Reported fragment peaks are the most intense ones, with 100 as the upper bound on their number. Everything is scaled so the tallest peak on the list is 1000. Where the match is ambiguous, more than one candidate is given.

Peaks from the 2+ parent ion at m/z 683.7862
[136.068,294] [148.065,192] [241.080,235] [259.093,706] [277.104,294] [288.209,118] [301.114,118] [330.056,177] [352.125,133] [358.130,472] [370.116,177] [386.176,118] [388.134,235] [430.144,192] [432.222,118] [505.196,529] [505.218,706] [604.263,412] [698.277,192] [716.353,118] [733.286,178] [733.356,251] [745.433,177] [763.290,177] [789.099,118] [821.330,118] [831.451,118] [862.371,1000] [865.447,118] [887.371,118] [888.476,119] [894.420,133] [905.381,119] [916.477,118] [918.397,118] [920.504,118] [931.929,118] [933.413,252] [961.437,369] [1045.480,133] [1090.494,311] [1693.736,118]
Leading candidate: [+57.0215]-DANFVEEVEEE, fair
Assigned peaks:
| m/z | ion |
|---|---|
| 277.104 | y_2 |
| 505.218 | y_4 |
| 763.290 | y_6 |
| 358.130 | b_3 |
| 505.196 | b_4 |
| 604.263 | b_5 |
| 862.371 | b_7 |
| 961.437 | b_8 |
| 259.093 | y_2-H2O |
| 388.134 | y_3-H2O |
| 432.222 | internal ANFV |

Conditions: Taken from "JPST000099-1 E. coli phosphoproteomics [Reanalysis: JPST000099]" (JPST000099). The sample originates from Escherichia coli. Recorded for this sample: extract: phosphopeptide enrichment. The proteins had been digested by trypsin. Spectra from TripleTOF 5600.